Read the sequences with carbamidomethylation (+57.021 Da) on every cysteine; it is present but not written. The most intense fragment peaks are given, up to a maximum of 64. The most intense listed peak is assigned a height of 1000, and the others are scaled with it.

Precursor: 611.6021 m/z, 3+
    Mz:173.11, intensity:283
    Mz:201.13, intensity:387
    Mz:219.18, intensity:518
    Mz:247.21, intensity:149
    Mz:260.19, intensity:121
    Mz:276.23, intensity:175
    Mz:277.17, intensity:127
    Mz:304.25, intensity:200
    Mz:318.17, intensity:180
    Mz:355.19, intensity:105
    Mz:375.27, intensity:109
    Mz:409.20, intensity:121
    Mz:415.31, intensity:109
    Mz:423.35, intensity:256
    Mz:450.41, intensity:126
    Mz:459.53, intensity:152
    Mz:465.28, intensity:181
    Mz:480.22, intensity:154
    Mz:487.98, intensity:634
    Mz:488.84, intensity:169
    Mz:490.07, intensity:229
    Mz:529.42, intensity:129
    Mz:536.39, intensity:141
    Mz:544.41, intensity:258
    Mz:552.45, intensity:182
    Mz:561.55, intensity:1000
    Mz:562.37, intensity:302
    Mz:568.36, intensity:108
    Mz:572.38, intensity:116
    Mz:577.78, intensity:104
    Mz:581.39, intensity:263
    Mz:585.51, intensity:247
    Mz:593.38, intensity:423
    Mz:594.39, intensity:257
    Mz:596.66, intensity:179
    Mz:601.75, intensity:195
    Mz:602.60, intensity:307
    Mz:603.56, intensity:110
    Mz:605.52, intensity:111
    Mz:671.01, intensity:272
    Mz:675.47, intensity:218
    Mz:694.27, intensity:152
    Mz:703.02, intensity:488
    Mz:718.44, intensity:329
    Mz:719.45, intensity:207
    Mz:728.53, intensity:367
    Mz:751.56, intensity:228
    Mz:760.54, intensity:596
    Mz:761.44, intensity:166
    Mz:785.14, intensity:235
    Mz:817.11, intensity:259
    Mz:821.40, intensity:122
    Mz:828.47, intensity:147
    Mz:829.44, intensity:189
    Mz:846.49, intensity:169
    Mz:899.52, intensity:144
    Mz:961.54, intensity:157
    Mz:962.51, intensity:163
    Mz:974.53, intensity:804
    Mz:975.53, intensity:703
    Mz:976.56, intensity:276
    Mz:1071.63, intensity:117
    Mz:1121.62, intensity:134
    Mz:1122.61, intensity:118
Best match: AEIDGEM[Oxidation]GDSHMGLQAR
ID confidence: 98%
PTMs: oxidation on M7
Calculated monoisotopic mass: 1831.7829 Da
Bonds covered: 7 of 16
Observed mass: 1831.784 Da
Order taken from the database: A1-E2, G5-M7, G8-D9, S10-H11, G13-R17
Fragment annotation:
- 173.11: a(2)
- 201.13: b(2)
- 450.41: y(8)^2
- 536.39: y(10)^2
- 544.41: y(5)
- 675.47: y(6)
- 703.02: y(13)^2
- 760.54: y(14)^2
- 817.11: y(15)^2
- 899.52: y(8)
- 1071.63: y(10)

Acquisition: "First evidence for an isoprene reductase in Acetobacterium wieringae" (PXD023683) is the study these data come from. The sample: organism: enrichment culture (Acetobacterium wieringae and Comamonas sp.); material: cells; medium: H2/bicarbonate minimal medium; treatment: isoprene; time: 10 days. Cleavage enzyme: trypsin. Acquisition details: instrument Orbitrap Fusion Lumos, fragmentation HCD. Fragment masses are of low resolution, good to about 0.5 m/z.